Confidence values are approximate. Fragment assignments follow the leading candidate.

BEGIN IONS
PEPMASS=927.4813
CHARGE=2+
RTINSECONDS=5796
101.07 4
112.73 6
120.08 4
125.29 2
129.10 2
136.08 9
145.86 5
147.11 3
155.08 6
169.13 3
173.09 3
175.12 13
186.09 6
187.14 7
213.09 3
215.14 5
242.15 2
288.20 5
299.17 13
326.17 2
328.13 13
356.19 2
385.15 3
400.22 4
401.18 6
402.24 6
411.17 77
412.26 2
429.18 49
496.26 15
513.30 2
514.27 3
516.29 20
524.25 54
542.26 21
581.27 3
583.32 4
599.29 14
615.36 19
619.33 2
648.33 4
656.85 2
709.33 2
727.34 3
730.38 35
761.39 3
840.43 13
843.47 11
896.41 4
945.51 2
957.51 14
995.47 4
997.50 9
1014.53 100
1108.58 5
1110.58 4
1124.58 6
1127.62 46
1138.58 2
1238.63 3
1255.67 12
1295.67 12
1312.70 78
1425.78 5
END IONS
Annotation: [(175.12, "y1"), (288.20, "y2"), (402.24, "y3"), (516.29, "y4"), (615.36, "y5"), (730.38, "y6"), (843.47, "y7"), (957.51, "y8"), (1014.53, "y9"), (1127.62, "y10"), (1255.67, "y11"), (1312.70, "y12"), (656.85, "y12^2+"), (1425.78, "y13"), (328.13, "b3"), (429.18, "b4"), (542.26, "b5"), (599.29, "b6"), (727.34, "b7"), (840.43, "b8"), (1124.58, "b11"), (997.50, "y9-NH3"), (1110.58, "y10-NH3"), (619.33, "y11-H2O^2+"), (1295.67, "y12-NH3"), (648.33, "y12-NH3^2+"), (411.17, "b4-H2O"), (524.25, "b5-H2O"), (581.27, "b6-H2O"), (709.33, "b7-H2O"), (401.18, "a4"), (514.27, "a5"), (155.08, "internal AT-H2O"), (173.09, "internal AT"), (186.09, "internal GQ"), (187.14, "internal TI-CO"), (215.14, "internal TI"), (242.15, "internal QI"), (299.17, "internal IGQ"), (356.19, "internal GQIG"), (400.22, "internal TIGQ"), (412.26, "internal IGQI"), (101.07, "Q immonium")]
Potential peptides:
  C[Pyro-carbamidomethyl]LATIGQIGNIDVNNLR [70%]
Observed mass: 1852.948 Da

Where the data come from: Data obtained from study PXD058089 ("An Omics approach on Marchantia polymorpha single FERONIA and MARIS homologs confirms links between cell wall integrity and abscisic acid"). Sample species: Marchantia polymorpha. Sample details: run type: fraction series; material: thallus with rhizoids; pooled conditions: Tak-1, Tak-2, Mpfer-1, Mpmri-1; extract: strong cation exchange fractionation; fraction: SCX fraction 6. For digestion, trypsin was used. The mass spectrometer used was Q Exactive Plus, with HCD as the fragmentation method.